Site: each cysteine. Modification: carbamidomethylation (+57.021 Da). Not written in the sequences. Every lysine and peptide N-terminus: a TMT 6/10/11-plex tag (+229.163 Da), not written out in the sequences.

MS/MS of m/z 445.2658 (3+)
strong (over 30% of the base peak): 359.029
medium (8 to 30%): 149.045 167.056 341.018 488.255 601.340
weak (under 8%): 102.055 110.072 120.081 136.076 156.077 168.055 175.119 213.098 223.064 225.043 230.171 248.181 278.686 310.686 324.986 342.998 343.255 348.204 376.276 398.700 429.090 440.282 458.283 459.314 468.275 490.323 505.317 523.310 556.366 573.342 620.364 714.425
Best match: EELLPM(+15.99)K, probability 99%
PTMs: oxidation on M6
Precursor mass error: +2.0 ppm
Cleavages seen: 5 of 6
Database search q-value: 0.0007
Order taken from the database: E1-E2
Interpreted peaks:
601.340  b_3
488.255  b_2
310.686  y_3++
376.276  y_1
556.366  y_3-CH4SO
230.171  intact tag
620.364  y_3
459.314  y_2-CH4SO
714.425  b_4
523.310  y_2
278.686  y_3-CH4SO++
573.342  a_3
102.055  immonium E

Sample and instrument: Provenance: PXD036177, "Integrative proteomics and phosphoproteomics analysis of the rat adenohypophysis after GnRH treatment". Taxon: Rattus norvegicus. The sample: material: adenohypophysis; multiplexed conditions: negative control and GnRH (gonadorelin) treated. The protein sample was treated with trypsin for digestion. Recorded with HCD fragmentation (instrument: Q Exactive HF).